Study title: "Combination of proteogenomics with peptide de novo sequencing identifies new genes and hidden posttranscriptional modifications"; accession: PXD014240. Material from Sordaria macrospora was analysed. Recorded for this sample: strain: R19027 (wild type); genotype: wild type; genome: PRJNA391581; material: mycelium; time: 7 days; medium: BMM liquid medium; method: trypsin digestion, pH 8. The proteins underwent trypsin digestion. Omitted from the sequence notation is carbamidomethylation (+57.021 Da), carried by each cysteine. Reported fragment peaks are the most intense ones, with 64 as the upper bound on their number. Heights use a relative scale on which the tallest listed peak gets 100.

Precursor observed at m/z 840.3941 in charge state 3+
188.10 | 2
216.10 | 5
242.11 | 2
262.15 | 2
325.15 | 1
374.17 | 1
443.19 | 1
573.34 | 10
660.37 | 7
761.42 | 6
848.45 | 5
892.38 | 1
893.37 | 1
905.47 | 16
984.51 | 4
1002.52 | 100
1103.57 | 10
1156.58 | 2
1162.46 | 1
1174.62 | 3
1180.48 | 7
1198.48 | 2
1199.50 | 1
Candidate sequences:
1) NTGTSTNSFGSGSFATPGSTSPTISR (0.90)
PTMs: none | Elemental formula: C104H163N31O42 | Calculated monoisotopic mass: 2518.1572 Da | Precursor mass error: +1.3 ppm | Bond coverage: 12 of 25 | From protein: EDE1 protein (SMACR_08160, A0A8S8ZCT8) | Position in protein: 801-826 | Peptide ends: one end was not made by the enzyme | Residues whose order the peaks leave open: N1-T2, G3-T4, S5-S13, P22-I24, S25-R26
Identified fragments: {"262.15": "y2", "573.34": "y5", "660.37": "y6", "761.42": "y7", "848.45": "y8", "905.47": "y9", "1002.52": "y10", "1103.57": "y11", "1174.62": "y12", "216.10": "b2", "374.17": "b4", "1198.48": "b13", "984.51": "y10-H2O", "1156.58": "y12-H2O", "443.19": "b5-H2O", "892.38": "b9-H2O", "893.37": "b9-NH3", "1180.48": "b13-H2O", "188.10": "a2", "242.11": "internal PGS"}